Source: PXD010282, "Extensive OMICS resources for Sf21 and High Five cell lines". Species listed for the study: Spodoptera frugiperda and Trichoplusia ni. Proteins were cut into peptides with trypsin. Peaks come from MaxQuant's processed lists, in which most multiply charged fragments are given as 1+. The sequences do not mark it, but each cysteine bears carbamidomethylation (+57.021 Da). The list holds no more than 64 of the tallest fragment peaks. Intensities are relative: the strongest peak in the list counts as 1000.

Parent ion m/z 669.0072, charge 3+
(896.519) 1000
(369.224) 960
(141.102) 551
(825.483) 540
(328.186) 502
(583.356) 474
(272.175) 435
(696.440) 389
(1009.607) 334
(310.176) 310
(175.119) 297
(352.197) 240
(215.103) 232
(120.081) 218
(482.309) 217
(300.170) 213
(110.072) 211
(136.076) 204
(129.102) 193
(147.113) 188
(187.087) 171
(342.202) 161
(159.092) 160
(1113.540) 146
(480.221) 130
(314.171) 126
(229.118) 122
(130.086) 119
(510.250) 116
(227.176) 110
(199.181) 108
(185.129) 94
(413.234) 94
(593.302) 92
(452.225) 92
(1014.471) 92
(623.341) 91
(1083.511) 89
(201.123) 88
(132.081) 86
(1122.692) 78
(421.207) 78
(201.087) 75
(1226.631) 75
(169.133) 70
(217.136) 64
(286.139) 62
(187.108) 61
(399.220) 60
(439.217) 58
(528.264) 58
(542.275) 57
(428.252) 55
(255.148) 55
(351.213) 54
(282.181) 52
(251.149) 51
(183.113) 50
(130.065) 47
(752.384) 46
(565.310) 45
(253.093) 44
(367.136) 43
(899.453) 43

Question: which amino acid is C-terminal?
K, lysine.

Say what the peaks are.
147.113 is y(1), 310.176 is y(2), 439.217 is y(3), 510.250 is y(4), 623.341 is y(5), 752.384 is y(6), 899.453 is y(7), 1014.471 is y(8), 1113.540 is y(9), 1226.631 is y(10), 300.170 is b(2), 129.102 is y(1)-H2O, 130.086 is y(1)-NH3, 421.207 is y(3)-H2O, 272.175 is a(2), 314.171 is internal ELA, 328.186 is internal LVD, 367.136 is internal NDH, 480.221 is internal INDH, 110.072 is immonium H, 120.081 is immonium F, 136.076 is immonium Y, 159.092 is immonium W

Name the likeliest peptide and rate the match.
LWINDHLVDFELAEYK
Assignment confidence: 99%

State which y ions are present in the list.
y1, y2, y3, y4, y5, y6, y7, y8, y9 and y10.